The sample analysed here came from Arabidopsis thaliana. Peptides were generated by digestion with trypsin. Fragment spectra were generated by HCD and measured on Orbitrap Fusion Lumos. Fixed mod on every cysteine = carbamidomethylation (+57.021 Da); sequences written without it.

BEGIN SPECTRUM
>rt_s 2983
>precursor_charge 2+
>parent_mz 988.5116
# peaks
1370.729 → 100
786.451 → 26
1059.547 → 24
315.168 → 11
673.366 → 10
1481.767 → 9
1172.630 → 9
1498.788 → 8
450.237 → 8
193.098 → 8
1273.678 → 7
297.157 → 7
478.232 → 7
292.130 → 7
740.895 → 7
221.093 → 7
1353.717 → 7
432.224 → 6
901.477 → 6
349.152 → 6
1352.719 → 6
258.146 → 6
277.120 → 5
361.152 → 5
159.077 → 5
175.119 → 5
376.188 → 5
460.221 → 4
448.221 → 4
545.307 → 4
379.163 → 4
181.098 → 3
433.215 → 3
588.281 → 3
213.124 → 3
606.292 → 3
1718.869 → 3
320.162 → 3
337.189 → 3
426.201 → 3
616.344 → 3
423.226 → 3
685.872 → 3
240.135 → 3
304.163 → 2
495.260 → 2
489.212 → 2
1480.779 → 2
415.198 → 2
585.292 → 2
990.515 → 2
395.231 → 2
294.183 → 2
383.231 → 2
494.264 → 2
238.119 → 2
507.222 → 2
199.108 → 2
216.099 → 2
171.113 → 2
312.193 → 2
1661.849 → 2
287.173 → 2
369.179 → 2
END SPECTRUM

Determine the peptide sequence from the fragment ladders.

The precursor m/z of 988.5116 at charge 2+ translates to a neutral mass of 1975.009 Da.

y series, reading in from the C-terminus, initial value water plus a proton (19.018):
y1 175.119: +156.101 = R
y2 304.163: +129.044 = E
y3 432.224: +128.061 = Q
y4 545.307: +113.083 = L/I
y5 616.344: +71.037 = A
y6 673.366: +57.022 = G
y7 786.451: +113.085 = L/I
y8 901.477: +115.026 = D
y10 1059.547: +158.070 = a gap that could be A + S, or G + T
y11 1172.630: +113.083 = L/I
y12 1273.678: +101.048 = T
y13 1370.729: +97.051 = P
y14 1498.788: +128.059 = Q
y15 1661.849: +163.061 = Y
y16 1718.869: +57.020 = G
The last y ion falls 257.15 short of MH+, which corresponds to a gap that could be E + K, or R + T

Here is the b series, read from the N-terminus and starting from a proton (1.007):
b2 159.077: +158.070 = a gap that could be A + S, or G + T
b3 258.146: +99.069 = V
b4 315.168: +57.022 = G
b5 478.232: +163.064 = Y
b6 606.292: +128.060 = Q

The steps fix <gap 158.070>VGYQPTL<gap 158.070>DLGALQER, where a mass stands for residues that they leave open. Any L could be I.

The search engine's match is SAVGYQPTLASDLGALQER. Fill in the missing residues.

158.070 = SA (calculated 158.069)
158.070 = AS (calculated 158.069)
Total: 1975.001 Da calculated, 1975.009 Da from the precursor.

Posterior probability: 99%
What each peak is: 159.077 [b2]; 171.113 [int(AV)]; 175.119 [y1]; 181.098 [int(PT-H2O)]; 193.098 [int(GY-CO)]; 199.108 [int(PT)]; 221.093 [int(GY)]; 240.135 [b3-H2O]; 258.146 [b3]; 287.173 [a4]; 292.130 [int(YQ)]; 294.183 [int(PTL-H2O)]; 297.157 [b4-H2O]; 304.163 [y2]; 312.193 [int(PTL)]; 315.168 [b4]; 320.162 [int(VGY)]; 349.152 [int(GYQ)]; 383.231 [int(PTLA)]; 415.198 [y3-NH3]; 432.224 [y3]; 448.221 [int(VGYQ)]; 450.237 [a5]; 460.221 [b5-H2O]; 478.232 [b5]; 545.307 [y4]; 585.292 [int(PTLASD)]; 588.281 [b6-H2O]; 606.292 [b6]; 616.344 [y5]; 673.366 [y6]; 685.872 [y13²⁺]; 740.895 [y14-H2O²⁺]; 786.451 [y7]; 901.477 [y8]; 1059.547 [y10]; 1172.630 [y11]; 1273.678 [y12]; 1352.719 [y13-H2O]; 1353.717 [y13-NH3]; 1370.729 [y13]; 1480.779 [y14-H2O]; 1481.767 [y14-NH3]; 1498.788 [y14]; 1661.849 [y15]; 1718.869 [y16]